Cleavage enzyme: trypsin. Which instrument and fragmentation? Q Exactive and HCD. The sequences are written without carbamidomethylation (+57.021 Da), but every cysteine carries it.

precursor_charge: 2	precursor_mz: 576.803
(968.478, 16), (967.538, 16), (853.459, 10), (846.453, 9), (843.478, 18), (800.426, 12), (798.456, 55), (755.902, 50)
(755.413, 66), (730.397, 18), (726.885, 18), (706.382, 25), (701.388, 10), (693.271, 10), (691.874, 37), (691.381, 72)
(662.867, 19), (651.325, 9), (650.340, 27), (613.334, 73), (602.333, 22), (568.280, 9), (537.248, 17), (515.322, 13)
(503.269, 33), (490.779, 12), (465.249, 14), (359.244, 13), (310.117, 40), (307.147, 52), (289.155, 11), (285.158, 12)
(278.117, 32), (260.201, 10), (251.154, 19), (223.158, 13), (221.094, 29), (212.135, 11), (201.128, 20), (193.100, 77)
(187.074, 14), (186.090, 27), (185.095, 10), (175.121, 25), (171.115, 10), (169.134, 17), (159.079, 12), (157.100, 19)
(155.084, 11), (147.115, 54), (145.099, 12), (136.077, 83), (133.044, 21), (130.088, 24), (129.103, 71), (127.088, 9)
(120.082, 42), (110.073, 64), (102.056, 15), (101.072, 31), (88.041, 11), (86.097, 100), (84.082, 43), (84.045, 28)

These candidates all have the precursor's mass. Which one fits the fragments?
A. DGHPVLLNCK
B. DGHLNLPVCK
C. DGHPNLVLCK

DGHLNLPVCK, option B. The b and y ions that match come to 6 for A, 9 for B and 6 for C.

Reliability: 0.99
Marked peaks: imm K-NH3 (84.082), imm L/I (86.097), a1 (88.041), imm H (110.073), y1-H2O (129.103), y1-NH3 (130.088), imm C(cam) (133.044), y1 (147.115), y2 (307.147), b3 (310.117), y8 2+ (490.779), y4 (503.269), b5 (537.248), precursor-NH3 2+ (568.280), b6 (650.340), y6 (730.397), y7 (843.478), b8 (846.453)